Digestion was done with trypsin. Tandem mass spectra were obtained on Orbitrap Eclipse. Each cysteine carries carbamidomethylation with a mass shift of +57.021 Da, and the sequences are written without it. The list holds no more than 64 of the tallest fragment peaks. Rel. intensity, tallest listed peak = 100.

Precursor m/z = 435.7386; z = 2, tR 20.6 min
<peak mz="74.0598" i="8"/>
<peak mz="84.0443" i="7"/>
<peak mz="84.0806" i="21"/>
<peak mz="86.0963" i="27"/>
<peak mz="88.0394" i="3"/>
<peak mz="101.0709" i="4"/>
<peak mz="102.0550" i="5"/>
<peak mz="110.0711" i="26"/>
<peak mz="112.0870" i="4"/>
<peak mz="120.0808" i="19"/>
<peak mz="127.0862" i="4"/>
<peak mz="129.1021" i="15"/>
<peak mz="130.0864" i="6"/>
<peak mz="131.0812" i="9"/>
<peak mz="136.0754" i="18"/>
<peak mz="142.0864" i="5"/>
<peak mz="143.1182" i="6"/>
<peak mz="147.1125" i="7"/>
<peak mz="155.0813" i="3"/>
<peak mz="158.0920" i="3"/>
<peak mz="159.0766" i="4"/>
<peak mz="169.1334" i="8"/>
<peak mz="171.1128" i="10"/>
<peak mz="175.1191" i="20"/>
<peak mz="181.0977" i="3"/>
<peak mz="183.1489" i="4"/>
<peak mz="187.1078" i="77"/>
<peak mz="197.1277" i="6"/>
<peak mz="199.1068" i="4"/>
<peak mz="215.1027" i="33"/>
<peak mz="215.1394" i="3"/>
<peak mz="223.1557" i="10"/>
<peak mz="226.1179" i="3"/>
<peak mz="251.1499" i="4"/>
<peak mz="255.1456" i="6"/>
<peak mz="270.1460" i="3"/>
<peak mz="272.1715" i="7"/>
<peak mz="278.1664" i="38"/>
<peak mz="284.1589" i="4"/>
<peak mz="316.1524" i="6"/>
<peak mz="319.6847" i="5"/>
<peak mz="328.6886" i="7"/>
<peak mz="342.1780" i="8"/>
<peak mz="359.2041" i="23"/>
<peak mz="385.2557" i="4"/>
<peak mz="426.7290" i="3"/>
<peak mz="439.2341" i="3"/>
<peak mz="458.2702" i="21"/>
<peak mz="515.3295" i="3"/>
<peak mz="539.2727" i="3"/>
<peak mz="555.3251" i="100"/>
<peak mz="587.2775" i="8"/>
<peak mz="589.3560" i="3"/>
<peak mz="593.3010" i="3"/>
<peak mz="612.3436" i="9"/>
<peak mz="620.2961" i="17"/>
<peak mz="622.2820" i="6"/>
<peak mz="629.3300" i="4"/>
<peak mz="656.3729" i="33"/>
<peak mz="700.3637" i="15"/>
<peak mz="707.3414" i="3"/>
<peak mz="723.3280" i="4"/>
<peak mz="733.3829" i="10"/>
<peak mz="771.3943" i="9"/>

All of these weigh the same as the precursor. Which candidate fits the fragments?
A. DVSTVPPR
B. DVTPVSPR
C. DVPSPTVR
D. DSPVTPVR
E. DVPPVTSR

It is B, DVTPVSPR. Matched fragment ions of the b and y series: 5 for A, 10 for B, 4 for C, 1 for D and 4 for E.

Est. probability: 0.99
Fragment matches: y1 (175.12); y2 (272.17); y3 (359.20); y4 (458.27); y5 (555.33); y5++ (278.17); y6 (656.37); y6++ (328.69); b2 (215.10); b3 (316.15); y1-NH3 (158.09); y2-NH3 (255.15); y3-NH3 (342.18); y6-H2O++ (319.68); a1 (88.04); a2 (187.11); parent-H2O++ (426.73); PV-CO internal (169.13); TP-CO internal (171.11); TP-H2O internal (181.10); PV internal (197.13); TP internal (199.11); PVS internal (284.16); T immonium (74.06); R-NH3 immonium (112.09)